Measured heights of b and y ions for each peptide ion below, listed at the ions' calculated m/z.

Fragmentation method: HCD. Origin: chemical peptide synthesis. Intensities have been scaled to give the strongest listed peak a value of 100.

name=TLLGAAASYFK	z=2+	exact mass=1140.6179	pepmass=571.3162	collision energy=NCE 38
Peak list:
[147.113 39] y1+
[215.139 100] b2+
[294.181 33] y2+
[457.245 17] y3+
[544.277 25] y4+
[615.314 17] y5+
[686.351 15] y6+
[757.388 14] y7+
[814.409 62] y8+
[927.493 45] y9+
END

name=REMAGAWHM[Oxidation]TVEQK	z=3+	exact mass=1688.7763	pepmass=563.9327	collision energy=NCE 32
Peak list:
[147.113 79] y1+
[275.171 14] y2+
[404.214 12] y3+
[444.716 20] y7++
[470.216 87] b8++
[543.734 45] b9++
[545.250 51] b5+
[594.258 57] b10++
[601.785 13] y10++
[604.330 14] y5+
[616.287 81] b6+
[643.792 14] b11++
[708.313 95] b12++
[751.365 20] y6+
[802.366 100] b7+
[939.425 12] b8+
END

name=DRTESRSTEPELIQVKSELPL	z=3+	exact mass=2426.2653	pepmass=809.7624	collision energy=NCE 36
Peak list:
[132.102 1] y1+
[229.155 100] y2+
[272.135 2] b2+
[342.239 4] y3+
[373.183 2] b3+
[416.699 1] b7++
[467.223 1] b8++
[502.226 5] b4+
[531.744 11] b9++
[580.271 1] b10++
[644.792 18] b11++
[701.334 22] b12++
[757.876 21] b13++
[821.905 42] b14++
[871.439 17] b15++
[935.487 8] b16++
[979.003 1] b17++
[1043.524 11] b18++
[1062.481 1] b9+
[1078.576 1] y19++
[1100.066 5] b19++
END

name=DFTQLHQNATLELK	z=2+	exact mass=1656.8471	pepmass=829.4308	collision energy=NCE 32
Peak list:
[147.113 98] y1+
[260.197 87] y2+
[263.103 54] b2+
[364.150 31] b3+
[389.239 25] y3+
[492.209 20] b4+
[502.324 21] y4+
[527.288 36] y9++
[528.249 8] b9++
[578.773 9] b10++
[583.830 13] y10++
[603.371 20] y5+
[605.293 28] b5+
[674.408 12] y6+
[698.383 30] y12++
[742.352 25] b6+
[771.917 21] y13++
[788.451 38] y7+
[870.410 19] b7+
[916.510 44] y8+
[984.453 17] b8+
[1053.569 100] y9+
[1055.490 30] b9+
[1156.538 28] b10+
[1166.653 43] y10+
[1269.622 16] b11+
[1294.711 10] y11+
[1395.759 9] y12+
[1398.665 52] b12+
[1511.749 7] b13+
END

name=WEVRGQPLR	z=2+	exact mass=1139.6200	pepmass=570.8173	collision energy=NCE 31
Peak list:
[175.119 40] y1+
[316.129 9] b2+
[363.722 2] y6++
[385.256 10] y3+
[413.256 100] y7++
[756.379 18] b6+
[966.516 21] b8+
END

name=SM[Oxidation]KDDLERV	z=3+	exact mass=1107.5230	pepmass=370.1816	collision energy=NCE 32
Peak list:
[118.086 15] y1+
[235.075 6] b2+
[274.187 25] y2+
[297.115 5] b5++
[363.170 2] b3+
[403.230 100] y3+
[437.735 5] y7++
[478.197 5] b4+
[516.314 28] y4+
[593.224 9] b5+
[631.341 14] y5+
[746.368 28] y6+
[874.463 3] y7+
END

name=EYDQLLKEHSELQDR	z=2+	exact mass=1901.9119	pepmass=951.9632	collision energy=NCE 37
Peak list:
[175.119 51] y1+
[290.146 7] y2+
[293.113 14] b2+
[408.140 14] b3+
[418.204 14] y3+
[442.715 6] y7++
[531.289 29] y4+
[536.199 24] b4+
[571.283 18] y9++
[627.826 12] y10++
[649.283 20] b5+
[660.331 13] y5+
[684.367 8] y11++
[747.363 52] y6+
[762.367 6] b6+
[805.910 7] y13++
[884.422 95] y7+
[887.442 5] y14++
[1013.465 100] y8+
[1019.504 8] b8+
[1141.560 92] y9+
[1254.644 59] y10+
[1367.728 15] y11+
END